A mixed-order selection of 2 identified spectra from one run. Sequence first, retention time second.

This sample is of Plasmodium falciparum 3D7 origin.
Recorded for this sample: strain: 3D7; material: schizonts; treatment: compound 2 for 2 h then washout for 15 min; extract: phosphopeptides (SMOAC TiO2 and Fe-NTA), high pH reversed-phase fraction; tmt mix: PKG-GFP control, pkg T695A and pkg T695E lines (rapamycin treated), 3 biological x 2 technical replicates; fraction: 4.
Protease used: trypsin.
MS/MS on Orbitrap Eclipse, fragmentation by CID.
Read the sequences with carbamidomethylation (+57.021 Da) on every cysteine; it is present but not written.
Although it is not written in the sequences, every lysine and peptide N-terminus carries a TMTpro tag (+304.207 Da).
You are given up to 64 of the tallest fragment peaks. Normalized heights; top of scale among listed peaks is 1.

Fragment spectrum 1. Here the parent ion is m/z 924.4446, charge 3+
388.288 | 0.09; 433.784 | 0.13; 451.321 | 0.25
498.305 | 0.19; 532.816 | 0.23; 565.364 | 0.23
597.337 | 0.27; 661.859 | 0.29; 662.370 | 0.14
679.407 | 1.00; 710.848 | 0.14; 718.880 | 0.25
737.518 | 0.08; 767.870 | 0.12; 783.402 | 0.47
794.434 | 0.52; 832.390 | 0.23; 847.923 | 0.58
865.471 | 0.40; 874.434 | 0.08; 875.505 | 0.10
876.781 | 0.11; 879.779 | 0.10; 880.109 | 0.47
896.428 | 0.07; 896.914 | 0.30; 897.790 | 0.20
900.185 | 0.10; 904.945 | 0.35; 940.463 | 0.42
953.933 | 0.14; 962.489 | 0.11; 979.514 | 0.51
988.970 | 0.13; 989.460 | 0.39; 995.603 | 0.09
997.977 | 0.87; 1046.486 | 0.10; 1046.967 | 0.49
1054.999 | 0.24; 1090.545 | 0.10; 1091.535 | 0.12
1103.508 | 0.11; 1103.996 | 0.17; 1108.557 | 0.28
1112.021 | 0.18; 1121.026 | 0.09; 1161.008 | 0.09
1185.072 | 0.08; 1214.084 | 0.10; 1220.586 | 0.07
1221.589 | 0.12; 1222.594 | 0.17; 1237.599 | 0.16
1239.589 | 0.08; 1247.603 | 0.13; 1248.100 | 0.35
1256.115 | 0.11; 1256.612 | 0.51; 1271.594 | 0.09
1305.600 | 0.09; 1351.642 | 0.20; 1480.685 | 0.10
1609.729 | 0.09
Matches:
1. KEES(ph)EENEENADNNK | firm
Matched peaks: 433.784: b2++, 451.321: y1, 498.305: b3++, 532.816: b4-H3PO4++, 565.364: y2, 597.337: b5-H3PO4++, 661.859: b6-H3PO4++, 679.407: y3, 710.848: b6++, 718.880: b7-H3PO4++, 737.518: b1, 767.870: b7++, 783.402: b8-H3PO4++, 794.434: y4, 832.390: b8++, 847.923: b9-H3PO4++, 865.471: y5, 896.914: b9++, 904.945: b10-H3PO4++, 940.463: b11-H3PO4++, 953.933: b10++, 962.489: y6-NH3, 979.514: y6, 989.460: b11++, 995.603: b3, 997.977: b12-H3PO4++, 1046.967: b12++, 1054.999: b13-H3PO4++, 1090.545: y7-H2O, 1091.535: y7-NH3, 1103.996: b13++, 1108.557: y7, 1112.021: b14-H3PO4++, 1161.008: b14++, 1237.599: y8, 1351.642: y9, 1480.685: y10, 1609.729: y11
RT: 38.2 min

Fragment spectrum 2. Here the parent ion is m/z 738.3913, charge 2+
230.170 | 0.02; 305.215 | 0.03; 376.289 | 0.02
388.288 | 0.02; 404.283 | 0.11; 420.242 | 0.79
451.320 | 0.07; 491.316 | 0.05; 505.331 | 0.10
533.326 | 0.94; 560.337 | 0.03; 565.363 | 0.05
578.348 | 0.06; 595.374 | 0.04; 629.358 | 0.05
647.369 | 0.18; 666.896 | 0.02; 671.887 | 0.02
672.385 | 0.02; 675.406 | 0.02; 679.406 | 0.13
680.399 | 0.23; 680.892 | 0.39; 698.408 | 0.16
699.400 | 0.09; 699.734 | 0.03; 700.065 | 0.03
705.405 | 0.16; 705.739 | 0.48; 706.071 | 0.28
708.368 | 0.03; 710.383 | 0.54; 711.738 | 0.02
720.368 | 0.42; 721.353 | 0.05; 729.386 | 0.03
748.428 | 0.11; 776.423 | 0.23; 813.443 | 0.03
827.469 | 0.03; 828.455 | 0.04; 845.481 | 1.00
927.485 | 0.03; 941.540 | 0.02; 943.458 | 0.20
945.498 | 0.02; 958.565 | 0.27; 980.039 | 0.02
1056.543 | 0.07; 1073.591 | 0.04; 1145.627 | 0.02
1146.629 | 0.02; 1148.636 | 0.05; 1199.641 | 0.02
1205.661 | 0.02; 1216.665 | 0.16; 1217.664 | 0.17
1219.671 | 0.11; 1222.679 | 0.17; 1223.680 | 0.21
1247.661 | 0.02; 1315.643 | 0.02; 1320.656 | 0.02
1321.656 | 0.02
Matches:
1. DIPS(ph)NNK | firm
Matched peaks: 305.215: tag ion, 420.242: b1, 451.320: y1, 505.331: a2, 533.326: b2, 565.363: y2, 679.406: y3, 699.400: b4-H3PO4, 729.386: parent-H2O++, 748.428: y4-H3PO4, 813.443: b5-H3PO4, 845.481: y5-H3PO4, 927.485: b6-H3PO4, 943.458: y5, 958.565: y6-H3PO4, 1056.543: y6
RT: 46.2 min